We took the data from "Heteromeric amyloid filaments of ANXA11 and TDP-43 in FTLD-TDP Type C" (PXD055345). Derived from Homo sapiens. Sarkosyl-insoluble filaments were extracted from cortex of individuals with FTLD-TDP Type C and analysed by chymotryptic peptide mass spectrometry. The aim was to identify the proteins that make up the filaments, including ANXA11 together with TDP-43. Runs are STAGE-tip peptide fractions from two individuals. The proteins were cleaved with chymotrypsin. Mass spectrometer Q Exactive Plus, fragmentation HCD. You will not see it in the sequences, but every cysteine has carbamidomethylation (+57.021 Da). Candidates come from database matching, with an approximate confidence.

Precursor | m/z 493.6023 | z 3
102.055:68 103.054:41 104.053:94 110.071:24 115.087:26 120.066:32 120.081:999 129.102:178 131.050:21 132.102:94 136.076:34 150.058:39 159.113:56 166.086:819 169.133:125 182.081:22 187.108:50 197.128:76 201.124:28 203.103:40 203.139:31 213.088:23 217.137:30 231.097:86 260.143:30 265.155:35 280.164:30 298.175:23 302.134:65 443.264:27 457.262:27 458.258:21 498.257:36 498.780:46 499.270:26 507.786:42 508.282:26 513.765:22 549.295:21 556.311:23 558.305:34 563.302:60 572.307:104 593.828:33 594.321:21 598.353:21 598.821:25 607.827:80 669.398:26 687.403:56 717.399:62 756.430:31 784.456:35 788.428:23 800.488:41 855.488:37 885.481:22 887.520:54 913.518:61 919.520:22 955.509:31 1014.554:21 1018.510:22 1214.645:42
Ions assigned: y1 166.086, y2 265.155, b2 260.143, b6 717.399, b8 913.518, b8^2+ 457.262, b9^2+ 507.786, b10^2+ 572.307, b11 1214.645, b11^2+ 607.827, b9-H2O^2+ 498.780, b9-NH3^2+ 499.270, b10-H2O^2+ 563.302, b11-H2O^2+ 598.821, internal PV-CO 169.133, internal PV 197.128, internal VT 201.124, internal TE-CO 203.103, internal TE-H2O 213.088, internal TE 231.097, internal PVT-H2O 280.164, internal PVT 298.175, internal TEA 302.134, internal TKDL 458.258, internal PVTEA 498.257, imm E 102.055, imm M 104.053, imm F 120.081
Assignment: MKTKDLPVTEAVF
Chance of being right: 99%
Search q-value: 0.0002
Protein's organism: Homo sapiens
Stretches of unproven order: M1-K2, T3-L6, P7-V8